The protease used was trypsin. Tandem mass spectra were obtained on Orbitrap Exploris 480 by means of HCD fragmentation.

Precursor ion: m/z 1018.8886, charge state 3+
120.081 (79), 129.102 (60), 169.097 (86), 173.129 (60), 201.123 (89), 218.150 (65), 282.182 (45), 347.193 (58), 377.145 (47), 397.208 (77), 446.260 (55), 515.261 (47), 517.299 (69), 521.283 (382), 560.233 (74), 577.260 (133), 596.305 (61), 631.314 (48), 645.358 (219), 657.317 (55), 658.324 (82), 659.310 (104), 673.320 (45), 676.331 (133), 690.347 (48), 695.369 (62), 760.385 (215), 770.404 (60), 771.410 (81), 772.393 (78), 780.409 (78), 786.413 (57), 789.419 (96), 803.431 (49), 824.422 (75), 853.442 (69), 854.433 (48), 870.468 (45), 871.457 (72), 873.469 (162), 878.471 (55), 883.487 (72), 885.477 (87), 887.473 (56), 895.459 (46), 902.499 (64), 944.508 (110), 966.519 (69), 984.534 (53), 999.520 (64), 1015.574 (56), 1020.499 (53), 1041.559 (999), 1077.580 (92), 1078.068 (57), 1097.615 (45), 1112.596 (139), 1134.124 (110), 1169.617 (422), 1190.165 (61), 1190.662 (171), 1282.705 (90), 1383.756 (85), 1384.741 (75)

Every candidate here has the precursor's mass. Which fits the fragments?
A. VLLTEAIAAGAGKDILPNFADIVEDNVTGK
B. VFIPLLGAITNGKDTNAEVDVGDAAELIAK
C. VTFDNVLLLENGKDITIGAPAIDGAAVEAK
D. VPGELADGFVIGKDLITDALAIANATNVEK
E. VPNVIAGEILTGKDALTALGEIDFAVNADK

Chosen: C (VTFDNVLLLENGKDITIGAPAIDGAAVEAK). Match counts for b and y ions: 1 for A, 2 for B, 21 for C, 0 for D and 1 for E.

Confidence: 99%
Ions assigned: 218.150: y2 | 347.193: y3 | 446.260: y4 | 517.299: y5 | 645.358: y7 | 760.385: y8 | 873.469: y9 | 944.508: y10 | 1041.559: y11 | 521.283: y11++ | 1112.596: y12 | 1169.617: y13 | 1282.705: y14 | 1383.756: y15 | 1190.165: y24++ | 201.123: b2 | 577.260: b5 | 676.331: b6 | 789.419: b7 | 902.499: b8 | 1015.574: b9 | 129.102: y1-H2O | 560.233: b5-NH3 | 658.324: b6-H2O | 659.310: b6-NH3 | 771.410: b7-H2O | 772.393: b7-NH3 | 885.477: b8-NH3 | 878.471: b16-NH3++ | 173.129: a2 | 169.097: int(AP) | 282.182: int(PAI) | 377.145: int(FDN) | 397.208: int(PAID) | 120.081: imm F